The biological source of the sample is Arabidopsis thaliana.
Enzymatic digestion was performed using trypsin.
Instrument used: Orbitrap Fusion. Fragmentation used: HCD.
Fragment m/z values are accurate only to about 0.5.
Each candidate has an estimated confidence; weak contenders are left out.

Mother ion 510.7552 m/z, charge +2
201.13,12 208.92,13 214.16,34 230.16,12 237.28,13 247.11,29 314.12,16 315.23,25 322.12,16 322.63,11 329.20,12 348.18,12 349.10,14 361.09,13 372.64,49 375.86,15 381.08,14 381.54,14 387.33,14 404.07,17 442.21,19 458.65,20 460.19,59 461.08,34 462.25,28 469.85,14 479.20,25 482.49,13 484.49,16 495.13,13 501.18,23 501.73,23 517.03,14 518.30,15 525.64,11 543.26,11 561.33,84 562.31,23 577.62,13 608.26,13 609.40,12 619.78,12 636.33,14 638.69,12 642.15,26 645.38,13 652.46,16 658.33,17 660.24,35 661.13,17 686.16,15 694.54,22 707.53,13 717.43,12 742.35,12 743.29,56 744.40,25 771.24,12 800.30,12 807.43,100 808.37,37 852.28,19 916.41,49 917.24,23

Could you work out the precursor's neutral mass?
A neutral mass of 1019.496 Da follows from (m/z − 1.00728) × 2.

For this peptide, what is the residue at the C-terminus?
Lysine, K.

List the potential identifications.
NVM[Oxidation]VTPTDK [0.98]

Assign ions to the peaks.
ion	m/z
y5	561.33
y6	660.24
y7	807.43
b2	214.16
b3	361.09
b6	658.33
b7-NH3	742.35
b4-H2O or y4-H2O	442.21
y4 or b4	460.19
b5-H2O or y5-H2O	543.26
precursor-H2O++	501.73
y5 isotope	562.31
y6 isotope	661.13
y7 isotope	808.37

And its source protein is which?
Oxygen-evolving enhancer protein 2-1, chloroplastic (PSBP1, Q42029), residues 137 to 145.